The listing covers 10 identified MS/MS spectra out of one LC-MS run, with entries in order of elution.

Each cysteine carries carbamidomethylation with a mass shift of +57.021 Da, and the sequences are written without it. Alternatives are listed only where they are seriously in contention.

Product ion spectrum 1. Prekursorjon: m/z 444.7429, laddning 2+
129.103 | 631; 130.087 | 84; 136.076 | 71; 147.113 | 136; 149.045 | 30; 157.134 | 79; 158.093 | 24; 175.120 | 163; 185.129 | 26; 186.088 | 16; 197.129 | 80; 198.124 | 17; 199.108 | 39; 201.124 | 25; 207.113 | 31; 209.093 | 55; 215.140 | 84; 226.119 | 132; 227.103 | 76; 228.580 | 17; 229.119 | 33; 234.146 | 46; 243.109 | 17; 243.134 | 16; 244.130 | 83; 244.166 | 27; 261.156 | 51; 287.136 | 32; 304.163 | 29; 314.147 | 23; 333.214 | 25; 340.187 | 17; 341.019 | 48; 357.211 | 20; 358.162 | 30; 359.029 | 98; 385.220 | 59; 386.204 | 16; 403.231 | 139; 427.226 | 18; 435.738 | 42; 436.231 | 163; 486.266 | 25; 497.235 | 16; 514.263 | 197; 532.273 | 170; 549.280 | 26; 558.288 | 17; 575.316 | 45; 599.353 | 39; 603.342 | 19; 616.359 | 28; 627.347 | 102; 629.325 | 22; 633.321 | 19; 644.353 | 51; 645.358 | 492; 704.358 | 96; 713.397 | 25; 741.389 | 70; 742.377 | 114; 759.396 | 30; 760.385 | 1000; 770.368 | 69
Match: KDLEVER (confidence 99%)
Matched peaks: 175.12 -> y1 | 304.16 -> y2 | 403.23 -> y3 | 532.27 -> y4 | 645.36 -> y5 | 760.39 -> y6 | 244.13 -> b2 | 357.21 -> b3 | 158.09 -> y1-NH3 | 287.14 -> y2-NH3 | 385.22 -> y3-H2O | 386.20 -> y3-NH3 | 514.26 -> y4-H2O | 627.35 -> y5-H2O | 742.38 -> y6-H2O | 226.12 -> b2-H2O | 227.10 -> b2-NH3 | 340.19 -> b3-NH3 | 435.74 -> prec-H2O++ | 436.23 -> prec-NH3++ | 201.12 -> internal DL-CO | 215.14 -> internal LE-CO | 229.12 -> internal DL | 243.13 -> internal LE | 358.16 -> internal DLE

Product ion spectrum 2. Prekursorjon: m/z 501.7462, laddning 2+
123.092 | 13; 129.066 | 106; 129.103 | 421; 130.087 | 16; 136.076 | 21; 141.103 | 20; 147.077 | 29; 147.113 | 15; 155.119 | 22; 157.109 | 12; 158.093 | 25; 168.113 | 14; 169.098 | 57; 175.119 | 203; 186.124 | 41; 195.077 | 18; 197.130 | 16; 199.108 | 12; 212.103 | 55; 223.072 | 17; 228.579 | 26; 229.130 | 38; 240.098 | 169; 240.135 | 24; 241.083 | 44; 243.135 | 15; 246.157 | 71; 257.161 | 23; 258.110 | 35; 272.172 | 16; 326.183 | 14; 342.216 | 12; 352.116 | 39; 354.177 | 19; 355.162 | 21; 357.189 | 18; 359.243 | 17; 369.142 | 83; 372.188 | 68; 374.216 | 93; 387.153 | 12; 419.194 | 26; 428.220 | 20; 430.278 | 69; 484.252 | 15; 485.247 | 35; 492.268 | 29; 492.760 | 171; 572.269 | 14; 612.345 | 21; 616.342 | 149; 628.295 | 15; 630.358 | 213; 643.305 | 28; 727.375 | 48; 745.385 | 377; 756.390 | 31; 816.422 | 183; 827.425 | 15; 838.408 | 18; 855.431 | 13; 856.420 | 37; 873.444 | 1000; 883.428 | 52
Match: EQELEQAR (confidence 99%)
Matched peaks: 175.12 -> y1 | 246.16 -> y2 | 374.22 -> y3 | 616.34 -> y5 | 745.39 -> y6 | 873.44 -> y7 | 258.11 -> b2 | 387.15 -> b3 | 157.11 -> y1-H2O | 158.09 -> y1-NH3 | 229.13 -> y2-NH3 | 357.19 -> y3-NH3 | 485.25 -> y4-H2O | 727.38 -> y6-H2O | 855.43 -> y7-H2O | 856.42 -> y7-NH3 | 428.22 -> y7-H2O++ | 240.10 -> b2-H2O | 241.08 -> b2-NH3 | 369.14 -> b3-H2O | 243.14 -> internal EL

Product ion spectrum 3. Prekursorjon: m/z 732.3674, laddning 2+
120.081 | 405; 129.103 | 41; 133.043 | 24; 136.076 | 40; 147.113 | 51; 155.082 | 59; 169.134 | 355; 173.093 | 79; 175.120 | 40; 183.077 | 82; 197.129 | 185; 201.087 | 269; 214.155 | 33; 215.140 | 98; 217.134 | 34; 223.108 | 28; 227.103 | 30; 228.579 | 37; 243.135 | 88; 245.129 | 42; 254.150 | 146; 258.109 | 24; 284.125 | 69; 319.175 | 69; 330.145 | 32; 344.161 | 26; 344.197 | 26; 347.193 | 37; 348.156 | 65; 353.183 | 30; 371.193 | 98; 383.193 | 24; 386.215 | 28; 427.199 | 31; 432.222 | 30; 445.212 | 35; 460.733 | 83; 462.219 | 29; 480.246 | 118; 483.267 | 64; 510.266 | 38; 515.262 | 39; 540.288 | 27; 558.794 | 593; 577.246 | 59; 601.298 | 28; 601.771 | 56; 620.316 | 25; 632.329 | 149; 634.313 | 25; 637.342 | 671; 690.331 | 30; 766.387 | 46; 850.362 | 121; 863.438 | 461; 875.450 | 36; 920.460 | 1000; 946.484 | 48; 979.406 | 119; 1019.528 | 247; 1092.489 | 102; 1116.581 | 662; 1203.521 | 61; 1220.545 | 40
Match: EAFPVGPEPGPPGGR (confidence 99%)
Matched peaks: 175.12 -> y1 | 386.22 -> y4 | 483.27 -> y5 | 540.29 -> y6 | 637.34 -> y7 | 319.18 -> y7++ | 766.39 -> y8 | 863.44 -> y9 | 432.22 -> y9++ | 920.46 -> y10 | 460.73 -> y10++ | 1019.53 -> y11 | 510.27 -> y11++ | 1116.58 -> y12 | 558.79 -> y12++ | 632.33 -> y13++ | 201.09 -> b2 | 348.16 -> b3 | 445.21 -> b4 | 601.30 -> b6 | 620.32 -> y7-NH3 | 183.08 -> b2-H2O | 330.15 -> b3-H2O | 427.20 -> b4-H2O | 173.09 -> a2 | 155.08 -> internal GP | 169.13 -> internal PV-CO | 197.13 -> internal PV | 217.13 -> internal FP-CO | 227.10 -> internal PE | 245.13 -> internal FP | 254.15 -> internal PVG | 284.13 -> internal GPE | 344.20 -> internal FPV | 383.19 -> internal VGPE | 480.25 -> internal PVGPE | 120.08 -> immonium F

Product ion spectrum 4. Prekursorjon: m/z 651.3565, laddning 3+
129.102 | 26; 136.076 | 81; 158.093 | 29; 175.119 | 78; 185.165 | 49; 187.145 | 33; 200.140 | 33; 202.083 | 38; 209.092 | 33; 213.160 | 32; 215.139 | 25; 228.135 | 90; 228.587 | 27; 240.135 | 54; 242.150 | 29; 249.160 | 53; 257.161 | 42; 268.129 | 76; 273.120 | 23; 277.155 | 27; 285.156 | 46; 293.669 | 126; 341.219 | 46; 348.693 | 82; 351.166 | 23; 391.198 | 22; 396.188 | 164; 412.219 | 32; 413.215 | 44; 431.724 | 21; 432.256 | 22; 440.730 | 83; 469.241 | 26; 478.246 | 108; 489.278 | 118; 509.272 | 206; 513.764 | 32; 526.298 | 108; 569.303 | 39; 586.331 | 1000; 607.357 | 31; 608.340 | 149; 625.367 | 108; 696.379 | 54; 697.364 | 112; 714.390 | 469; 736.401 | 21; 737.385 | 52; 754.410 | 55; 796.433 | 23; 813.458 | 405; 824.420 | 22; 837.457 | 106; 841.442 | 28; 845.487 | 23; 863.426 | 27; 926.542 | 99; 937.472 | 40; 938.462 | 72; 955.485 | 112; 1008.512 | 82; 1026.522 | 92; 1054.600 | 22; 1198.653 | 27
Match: [+42.0106]-EVQLVETGGGLIQPGGSLR (confidence 90%)
Matched peaks: 175.12 -> y1 | 432.26 -> y4 | 489.28 -> y5 | 586.33 -> y6 | 293.67 -> y6++ | 714.39 -> y7 | 1054.60 -> y11 | 158.09 -> y1-NH3 | 569.30 -> y6-NH3 | 285.16 -> y6-NH3++ | 696.38 -> y7-H2O | 697.36 -> y7-NH3 | 348.69 -> y7-H2O++ | 937.47 -> b9-H2O | 185.17 -> internal LV-CO | 200.14 -> internal VQ-CO | 202.08 -> internal GGS | 213.16 -> internal LV | 228.14 -> internal VQ | 242.15 -> internal QL | 273.12 -> internal TGGG | 341.22 -> internal VQL | 412.22 -> internal PGGSL

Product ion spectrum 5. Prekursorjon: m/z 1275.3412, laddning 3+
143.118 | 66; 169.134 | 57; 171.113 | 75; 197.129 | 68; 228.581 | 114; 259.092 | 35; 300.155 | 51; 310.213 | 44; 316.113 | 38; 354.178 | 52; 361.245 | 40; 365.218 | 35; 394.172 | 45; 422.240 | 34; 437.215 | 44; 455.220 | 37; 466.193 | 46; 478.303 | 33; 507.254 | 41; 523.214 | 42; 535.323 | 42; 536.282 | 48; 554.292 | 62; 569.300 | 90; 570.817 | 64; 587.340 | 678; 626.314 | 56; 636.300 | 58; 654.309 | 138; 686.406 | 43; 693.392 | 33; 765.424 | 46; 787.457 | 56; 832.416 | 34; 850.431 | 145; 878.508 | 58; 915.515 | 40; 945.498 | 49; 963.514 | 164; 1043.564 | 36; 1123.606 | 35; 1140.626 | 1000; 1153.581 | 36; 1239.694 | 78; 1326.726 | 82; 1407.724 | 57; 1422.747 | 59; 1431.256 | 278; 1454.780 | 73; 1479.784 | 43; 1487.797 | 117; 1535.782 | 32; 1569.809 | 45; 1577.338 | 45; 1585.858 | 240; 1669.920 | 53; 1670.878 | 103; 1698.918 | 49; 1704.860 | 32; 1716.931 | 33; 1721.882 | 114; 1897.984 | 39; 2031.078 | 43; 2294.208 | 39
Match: GLEEGPAPVLPTGQGKPVAQGGLTDQSVPGAQTVPETLK (confidence 99%)
Matched peaks: 361.25 -> y3 | 587.34 -> y5 | 686.41 -> y6 | 787.46 -> y7 | 915.52 -> y8 | 1043.56 -> y10 | 1140.63 -> y11 | 570.82 -> y11++ | 1239.69 -> y12 | 1326.73 -> y13 | 1454.78 -> y14 | 1569.81 -> y15 | 1897.98 -> y19 | 1431.26 -> y29++ | 1487.80 -> y30++ | 1585.86 -> y32++ | 171.11 -> b2 | 300.16 -> b3 | 654.31 -> b7 | 850.43 -> b9 | 963.51 -> b10 | 1123.61 -> y11-NH3 | 1422.75 -> y29-NH3++ | 1577.34 -> y32-NH3++ | 636.30 -> b7-H2O | 832.42 -> b9-H2O | 945.50 -> b10-H2O | 143.12 -> a2 | 626.31 -> a7 | 169.13 -> internal PV-CO | 197.13 -> internal PV | 259.09 -> internal EE | 310.21 -> internal PVL | 316.11 -> internal EEG | 354.18 -> internal PGAQ | 365.22 -> internal PAPV | 478.30 -> internal PAPVL | 554.29 -> internal PGAQTV | 569.30 -> internal PTGQGK

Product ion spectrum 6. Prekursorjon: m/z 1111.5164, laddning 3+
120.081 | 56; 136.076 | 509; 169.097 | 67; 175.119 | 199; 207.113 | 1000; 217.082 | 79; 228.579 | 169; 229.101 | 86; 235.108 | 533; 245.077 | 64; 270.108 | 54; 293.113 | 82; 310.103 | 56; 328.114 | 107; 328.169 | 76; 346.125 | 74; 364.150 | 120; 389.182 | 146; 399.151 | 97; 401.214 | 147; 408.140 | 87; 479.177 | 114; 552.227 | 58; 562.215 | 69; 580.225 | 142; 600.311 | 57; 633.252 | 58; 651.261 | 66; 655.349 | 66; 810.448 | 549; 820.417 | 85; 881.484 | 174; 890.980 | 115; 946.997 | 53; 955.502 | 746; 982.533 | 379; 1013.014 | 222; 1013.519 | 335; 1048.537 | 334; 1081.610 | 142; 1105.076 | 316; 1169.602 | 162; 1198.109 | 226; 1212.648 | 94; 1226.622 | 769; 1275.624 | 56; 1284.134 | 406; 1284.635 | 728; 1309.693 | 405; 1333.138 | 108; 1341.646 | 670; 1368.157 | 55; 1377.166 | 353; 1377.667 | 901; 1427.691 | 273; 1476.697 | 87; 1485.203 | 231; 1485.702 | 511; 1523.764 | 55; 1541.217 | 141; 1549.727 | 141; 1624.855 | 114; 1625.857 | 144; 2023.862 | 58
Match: AYEDTADDGGELADERPAFPMVTAPLAQPER (confidence 99%)
Matched peaks: 175.12 -> y1 | 401.21 -> y3 | 600.31 -> y5 | 810.45 -> y7 | 881.48 -> y8 | 982.53 -> y9 | 1081.61 -> y10 | 1212.65 -> y11 | 1309.69 -> y12 | 655.35 -> y12++ | 1624.86 -> y15 | 890.98 -> y16++ | 955.50 -> y17++ | 1013.01 -> y18++ | 1048.54 -> y19++ | 1105.08 -> y20++ | 1169.60 -> y21++ | 1198.11 -> y22++ | 1226.62 -> y23++ | 1284.13 -> y24++ | 1341.65 -> y25++ | 1377.17 -> y26++ | 1427.69 -> y27++ | 1485.20 -> y28++ | 1549.73 -> y29++ | 235.11 -> b2 | 364.15 -> b3 | 479.18 -> b4 | 580.23 -> b5 | 651.26 -> b6 | 2023.86 -> b19 | 947.00 -> y17-NH3++ | 1275.62 -> y24-NH3++ | 1333.14 -> y25-NH3++ | 1368.16 -> y26-H2O++ | 1476.70 -> y28-NH3++ | 1541.22 -> y29-NH3++ | 562.22 -> b5-H2O | 633.25 -> b6-H2O | 207.11 -> a2 | 552.23 -> a5 | 169.10 -> internal PA | 217.08 -> internal DT | 229.10 -> internal PM | 245.08 -> internal ED | 293.11 -> internal YE | 328.11 -> internal EDT-H2O | 328.17 -> internal PMV | 346.13 -> internal EDT | 408.14 -> internal YED | 120.08 -> immonium F | 136.08 -> immonium Y | 1013.52 -> y18++ isotope | 1284.64 -> y24++ isotope | 1377.67 -> y26++ isotope | 1485.70 -> y28++ isotope | 1625.86 -> y15 isotope

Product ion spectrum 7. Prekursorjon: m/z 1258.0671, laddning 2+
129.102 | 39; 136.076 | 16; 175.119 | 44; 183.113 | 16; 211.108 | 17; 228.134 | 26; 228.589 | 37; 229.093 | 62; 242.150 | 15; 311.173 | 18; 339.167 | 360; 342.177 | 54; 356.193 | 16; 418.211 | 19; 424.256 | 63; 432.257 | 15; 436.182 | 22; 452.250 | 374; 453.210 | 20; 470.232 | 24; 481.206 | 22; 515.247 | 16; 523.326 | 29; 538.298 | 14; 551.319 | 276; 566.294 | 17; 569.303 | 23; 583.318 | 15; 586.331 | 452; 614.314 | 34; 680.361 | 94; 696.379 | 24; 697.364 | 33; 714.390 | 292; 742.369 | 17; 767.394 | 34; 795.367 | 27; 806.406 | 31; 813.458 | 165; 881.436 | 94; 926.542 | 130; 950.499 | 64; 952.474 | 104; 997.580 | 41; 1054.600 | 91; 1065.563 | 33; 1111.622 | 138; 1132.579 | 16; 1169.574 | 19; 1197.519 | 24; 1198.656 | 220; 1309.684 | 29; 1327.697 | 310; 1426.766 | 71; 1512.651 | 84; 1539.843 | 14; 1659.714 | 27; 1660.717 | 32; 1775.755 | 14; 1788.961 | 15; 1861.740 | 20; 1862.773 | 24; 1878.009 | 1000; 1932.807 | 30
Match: NNLAGIASDFPSMCLESNLSSCK (confidence 90%)
Matched peaks: 481.21 -> y4 | 795.37 -> y7 | 1197.52 -> y10 | 1512.65 -> y13 | 1659.71 -> y14 | 1932.81 -> y17 | 229.09 -> b2 | 342.18 -> b3 | 470.23 -> b5 | 583.32 -> b6 | 129.10 -> y1-H2O | 453.21 -> b5-NH3 | 566.29 -> b6-NH3 | 1660.72 -> y14 isotope

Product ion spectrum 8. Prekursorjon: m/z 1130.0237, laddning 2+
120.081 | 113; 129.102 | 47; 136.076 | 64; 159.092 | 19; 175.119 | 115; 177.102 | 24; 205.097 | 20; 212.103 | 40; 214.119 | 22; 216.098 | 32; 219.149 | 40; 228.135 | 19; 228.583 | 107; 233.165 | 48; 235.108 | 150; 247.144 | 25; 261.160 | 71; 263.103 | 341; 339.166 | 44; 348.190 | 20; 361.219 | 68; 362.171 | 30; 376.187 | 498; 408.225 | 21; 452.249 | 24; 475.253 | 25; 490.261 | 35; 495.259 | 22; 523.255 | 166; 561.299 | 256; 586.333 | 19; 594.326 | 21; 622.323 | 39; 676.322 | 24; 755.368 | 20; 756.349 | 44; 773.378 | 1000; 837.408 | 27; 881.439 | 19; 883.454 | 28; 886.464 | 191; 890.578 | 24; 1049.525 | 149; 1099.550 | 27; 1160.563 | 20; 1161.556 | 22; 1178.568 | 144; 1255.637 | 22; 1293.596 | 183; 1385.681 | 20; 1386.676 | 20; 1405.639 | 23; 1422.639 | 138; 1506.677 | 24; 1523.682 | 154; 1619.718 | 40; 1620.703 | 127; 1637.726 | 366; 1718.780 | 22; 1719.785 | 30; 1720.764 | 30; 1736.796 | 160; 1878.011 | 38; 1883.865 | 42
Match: DFLFVNTEDEYIPDAESVR (confidence 99%)
Matched peaks: 175.12 -> y1 | 361.22 -> y3 | 490.26 -> y4 | 561.30 -> y5 | 676.32 -> y6 | 773.38 -> y7 | 886.46 -> y8 | 1049.53 -> y9 | 1178.57 -> y10 | 1293.60 -> y11 | 1422.64 -> y12 | 1523.68 -> y13 | 1637.73 -> y14 | 1736.80 -> y15 | 1883.87 -> y16 | 263.10 -> b2 | 376.19 -> b3 | 523.26 -> b4 | 622.32 -> b5 | 837.41 -> b7 | 755.37 -> y7-H2O | 756.35 -> y7-NH3 | 1160.56 -> y10-H2O | 1619.72 -> y14-H2O | 1620.70 -> y14-NH3 | 1718.78 -> y15-H2O | 1719.79 -> y15-NH3 | 235.11 -> a2 | 348.19 -> a3 | 495.26 -> a4 | 594.33 -> a5 | 214.12 -> internal VN | 216.10 -> internal NT | 219.15 -> internal FV-CO | 233.17 -> internal FL-CO | 247.14 -> internal FV | 261.16 -> internal FL | 408.23 -> internal FLF | 120.08 -> immonium F | 136.08 -> immonium Y

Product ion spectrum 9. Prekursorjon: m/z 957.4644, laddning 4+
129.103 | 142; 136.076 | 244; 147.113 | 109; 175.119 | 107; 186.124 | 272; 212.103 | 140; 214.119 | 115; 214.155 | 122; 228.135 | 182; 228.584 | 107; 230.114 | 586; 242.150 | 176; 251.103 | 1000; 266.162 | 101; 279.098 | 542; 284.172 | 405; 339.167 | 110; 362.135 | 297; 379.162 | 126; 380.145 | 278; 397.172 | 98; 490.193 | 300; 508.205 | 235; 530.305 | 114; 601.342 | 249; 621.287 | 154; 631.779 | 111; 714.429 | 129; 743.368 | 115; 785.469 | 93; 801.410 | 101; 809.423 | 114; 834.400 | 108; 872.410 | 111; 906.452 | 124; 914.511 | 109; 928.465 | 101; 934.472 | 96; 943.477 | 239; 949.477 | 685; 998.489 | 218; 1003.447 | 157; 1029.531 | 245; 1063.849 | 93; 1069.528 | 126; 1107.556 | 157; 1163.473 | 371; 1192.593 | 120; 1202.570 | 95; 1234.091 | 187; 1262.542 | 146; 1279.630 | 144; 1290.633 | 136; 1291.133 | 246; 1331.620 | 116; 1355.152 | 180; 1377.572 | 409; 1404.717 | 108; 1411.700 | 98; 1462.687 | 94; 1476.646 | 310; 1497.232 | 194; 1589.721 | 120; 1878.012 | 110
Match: DYTQINVGNLELSANHNILQIVDVCMESEKDHK (confidence 99%)
Matched peaks: 147.11 -> y1 | 284.17 -> y2 | 743.37 -> y6 | 872.41 -> y7 | 1003.45 -> y8 | 1163.47 -> y9 | 1262.54 -> y10 | 631.78 -> y10++ | 1377.57 -> y11 | 1476.65 -> y12 | 1589.72 -> y13 | 1234.09 -> y21++ | 1290.63 -> y22++ | 1355.15 -> y23++ | 1411.70 -> y24++ | 1497.23 -> y26++ | 998.49 -> y26+++ | 1069.53 -> y28+++ | 279.10 -> b2 | 380.15 -> b3 | 508.21 -> b4 | 621.29 -> b5 | 834.40 -> b7 | 129.10 -> y1-H2O | 266.16 -> y2-H2O | 362.14 -> b3-H2O | 490.19 -> b4-H2O | 251.10 -> a2 | 186.12 -> internal NV-CO | 212.10 -> internal TQ-H2O | 214.12 -> internal NV | 214.16 -> internal QI-CO | 228.14 -> internal IN | 230.11 -> internal TQ | 242.15 -> internal QI | 136.08 -> immonium Y | 1291.13 -> y22++ isotope

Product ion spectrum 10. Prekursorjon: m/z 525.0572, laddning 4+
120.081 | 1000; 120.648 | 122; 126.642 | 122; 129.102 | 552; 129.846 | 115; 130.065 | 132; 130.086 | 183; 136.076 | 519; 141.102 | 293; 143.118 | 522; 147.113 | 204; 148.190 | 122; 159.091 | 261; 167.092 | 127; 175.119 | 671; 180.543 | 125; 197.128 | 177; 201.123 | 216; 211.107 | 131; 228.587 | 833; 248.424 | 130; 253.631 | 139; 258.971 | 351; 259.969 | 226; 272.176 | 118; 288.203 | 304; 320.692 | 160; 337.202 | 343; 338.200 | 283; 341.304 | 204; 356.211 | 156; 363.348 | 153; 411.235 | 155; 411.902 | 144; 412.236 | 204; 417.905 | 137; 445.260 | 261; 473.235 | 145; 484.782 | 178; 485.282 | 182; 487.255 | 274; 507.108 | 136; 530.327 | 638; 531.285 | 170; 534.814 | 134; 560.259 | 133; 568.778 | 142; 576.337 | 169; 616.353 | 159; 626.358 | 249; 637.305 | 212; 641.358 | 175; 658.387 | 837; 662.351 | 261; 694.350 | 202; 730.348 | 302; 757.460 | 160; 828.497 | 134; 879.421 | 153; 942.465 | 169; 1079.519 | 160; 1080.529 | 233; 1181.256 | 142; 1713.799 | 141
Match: FKKDPPLAAVTTAVQELLR (confidence 90%)
Matched peaks: 175.12 -> y1 | 288.20 -> y2 | 530.33 -> y4 | 658.39 -> y5 | 757.46 -> y6 | 828.50 -> y7 | 616.35 -> b5 | 484.78 -> b9++ | 641.36 -> y5-NH3 | 320.69 -> y5-H2O++ | 576.34 -> b11-NH3++ | 626.36 -> b12-H2O++ | 120.08 -> immonium F | 485.28 -> b9++ isotope

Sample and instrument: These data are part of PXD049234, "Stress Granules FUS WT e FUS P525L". Taxonomy: Homo sapiens. The study characterises the protein content of stress granules in a neural human cell model carrying wild-type FUS or the ALS-linked FUS P525L mutant. Stress granules induced by arsenite were immunoprecipitated through GFP-tagged G3BP1, with beads-only controls, in triplicate. The sample: material: stress granule immunoprecipitate; genotype: FUS wild type; treatment: anti-GFP pull-down (GFP-G3BP1); stress: sodium arsenite 0.5 mM. The proteins underwent trypsin digestion. Peptides were fragmented with HCD and the spectra were recorded on Orbitrap Exploris 480.